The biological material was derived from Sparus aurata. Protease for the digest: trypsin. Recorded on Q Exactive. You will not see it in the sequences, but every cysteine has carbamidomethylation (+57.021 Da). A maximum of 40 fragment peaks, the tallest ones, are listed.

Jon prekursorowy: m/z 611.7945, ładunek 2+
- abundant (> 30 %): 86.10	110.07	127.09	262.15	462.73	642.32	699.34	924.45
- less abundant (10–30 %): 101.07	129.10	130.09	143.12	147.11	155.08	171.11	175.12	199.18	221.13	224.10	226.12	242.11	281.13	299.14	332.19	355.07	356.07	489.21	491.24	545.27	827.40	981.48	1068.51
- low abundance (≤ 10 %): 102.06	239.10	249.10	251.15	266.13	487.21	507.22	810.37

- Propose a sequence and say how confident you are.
  1) GPSGPQGPPGESR, 0.99

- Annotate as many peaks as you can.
  * 101.07 = imm(Q)
* 102.06 = imm(E)
* 127.09 = a2
* 155.08 = b2
* 175.12 = y1
* 224.10 = b3-18
* 226.12 = PQ internal
* 242.11 = b3
* 262.15 = y2
* 281.13 = b4-18
* 299.14 = b4
* 462.73 = y9(2+)
* 491.24 = y10(2+)
* 507.22 = b6-17
* 545.27 = y5
* 642.32 = y6
* 699.34 = y7
* 810.37 = y8-17
* 827.40 = y8
* 924.45 = y9
* 981.48 = y10
* 1068.51 = y11

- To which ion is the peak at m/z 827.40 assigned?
  Peak m/z 827.40 -> y8: the last 8 residues (QGPPGESR), charge 1+.